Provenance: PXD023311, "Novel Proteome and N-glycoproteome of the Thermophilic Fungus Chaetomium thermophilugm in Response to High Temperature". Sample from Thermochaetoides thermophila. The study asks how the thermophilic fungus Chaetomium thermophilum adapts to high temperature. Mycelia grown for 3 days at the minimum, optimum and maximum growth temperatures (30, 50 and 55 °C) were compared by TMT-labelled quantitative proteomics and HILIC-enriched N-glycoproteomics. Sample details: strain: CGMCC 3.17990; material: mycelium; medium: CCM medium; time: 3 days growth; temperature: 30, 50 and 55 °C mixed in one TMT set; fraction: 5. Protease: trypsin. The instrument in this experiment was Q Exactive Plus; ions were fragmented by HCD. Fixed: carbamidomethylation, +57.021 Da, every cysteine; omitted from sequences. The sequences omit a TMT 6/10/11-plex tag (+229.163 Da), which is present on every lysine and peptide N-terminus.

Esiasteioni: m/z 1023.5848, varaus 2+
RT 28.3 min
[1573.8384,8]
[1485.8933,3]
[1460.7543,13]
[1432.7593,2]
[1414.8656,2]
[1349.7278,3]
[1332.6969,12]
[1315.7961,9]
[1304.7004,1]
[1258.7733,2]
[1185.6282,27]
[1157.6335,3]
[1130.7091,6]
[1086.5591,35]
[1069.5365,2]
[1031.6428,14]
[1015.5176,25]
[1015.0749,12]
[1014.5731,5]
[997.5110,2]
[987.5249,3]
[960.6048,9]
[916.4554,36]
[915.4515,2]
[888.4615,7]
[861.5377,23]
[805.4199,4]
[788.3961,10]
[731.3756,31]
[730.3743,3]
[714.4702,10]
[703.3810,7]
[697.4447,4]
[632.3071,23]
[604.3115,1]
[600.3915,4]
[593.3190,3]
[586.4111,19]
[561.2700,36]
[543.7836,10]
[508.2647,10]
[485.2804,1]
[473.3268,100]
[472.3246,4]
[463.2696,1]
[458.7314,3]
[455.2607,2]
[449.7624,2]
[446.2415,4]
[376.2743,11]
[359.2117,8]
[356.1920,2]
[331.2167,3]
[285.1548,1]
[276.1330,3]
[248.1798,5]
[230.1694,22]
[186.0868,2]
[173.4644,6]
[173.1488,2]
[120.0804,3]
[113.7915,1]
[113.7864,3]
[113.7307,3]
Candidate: ESDAVGQVAVFQLPK (prob. 99%)
Formula: C87[13C]8H154N20[15N]2O27; Calculated monoisotopic mass: 2045.1563 Da; Backbone bonds with an ion: 14 of 14; Source protein: Putative carbohydrate binding protein (CTHT_0054770, G0SBU0); Taxon: Chaetomium thermophilum; Order taken from the database: none
Peak annotations: 120.0804 [Imm-F], 186.0868 [int GQ], 230.1694 [whole tag], 276.1330 [int FQ], 285.1548 [int VGQ], 331.2167 [a1], 356.1920 [int AVGQ], 359.2117 [b1], 376.2743 [y1], 446.2415 [b2], 473.3268 [y2], 561.2700 [b3], 586.4111 [y3], 604.3115 [a4], 632.3071 [b4], 697.4447 [y4-17], 703.3810 [a5], 714.4702 [y4], 731.3756 [b5], 788.3961 [b6], 861.5377 [y5], 888.4615 [a7], 916.4554 [b7], 960.6048 [y6], 987.5249 [a8], 997.5110 [b8-18], 1014.5731 [precursor-18(2+)], 1015.0749 [precursor-17(2+)], 1015.5176 [b8], 1031.6428 [y7], 1069.5365 [b9-17], 1086.5591 [b9], 1130.7091 [y8], 1157.6335 [a10], 1185.6282 [b10], 1258.7733 [y9], 1304.7004 [a11], 1315.7961 [y10], 1332.6969 [b11], 1414.8656 [y11], 1432.7593 [a12], 1460.7543 [b12], 1485.8933 [y12], 1573.8384 [b13]